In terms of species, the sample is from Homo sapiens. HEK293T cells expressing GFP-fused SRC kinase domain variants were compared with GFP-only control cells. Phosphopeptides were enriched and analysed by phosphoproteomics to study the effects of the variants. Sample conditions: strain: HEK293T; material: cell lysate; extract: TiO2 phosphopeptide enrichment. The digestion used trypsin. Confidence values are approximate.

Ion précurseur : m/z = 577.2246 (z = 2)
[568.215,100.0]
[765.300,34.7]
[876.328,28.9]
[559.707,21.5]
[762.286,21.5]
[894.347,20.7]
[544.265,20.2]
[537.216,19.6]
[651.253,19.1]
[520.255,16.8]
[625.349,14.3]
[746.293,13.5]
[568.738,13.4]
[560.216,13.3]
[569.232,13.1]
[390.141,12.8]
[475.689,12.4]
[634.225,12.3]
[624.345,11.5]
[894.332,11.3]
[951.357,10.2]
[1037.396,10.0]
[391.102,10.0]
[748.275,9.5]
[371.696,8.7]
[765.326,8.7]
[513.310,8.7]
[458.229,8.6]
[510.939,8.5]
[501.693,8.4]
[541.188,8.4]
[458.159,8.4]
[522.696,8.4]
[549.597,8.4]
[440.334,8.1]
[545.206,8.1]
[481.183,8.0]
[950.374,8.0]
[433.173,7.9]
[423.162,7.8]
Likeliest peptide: QMENNFY(ph)K
Est. probability: 0.99
Mods: phosphorylation on Y7; Calculated monoisotopic mass: 1152.4311 Da; Mass error: +3.1 ppm; Cleavages seen: 5 of 7; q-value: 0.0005; Protein: DNA excision repair protein ERCC-6 (ERCC6, Q03468); Position in protein: 1173-1180; Species: Homo sapiens; Order not shown by the fragments: Q1-M2, Y7-K8
Explained peaks:
m/z 390.141: y2
m/z 537.216: y3
m/z 651.253: y4
m/z 765.300: y5
m/z 894.332: y6
m/z 634.225: y4-NH3
m/z 748.275: y5-NH3
m/z 876.328: y6-H2O
m/z 746.293: b6-H2O
m/z 568.215: precursor-H2O++
m/z 391.102: internal FY(ph)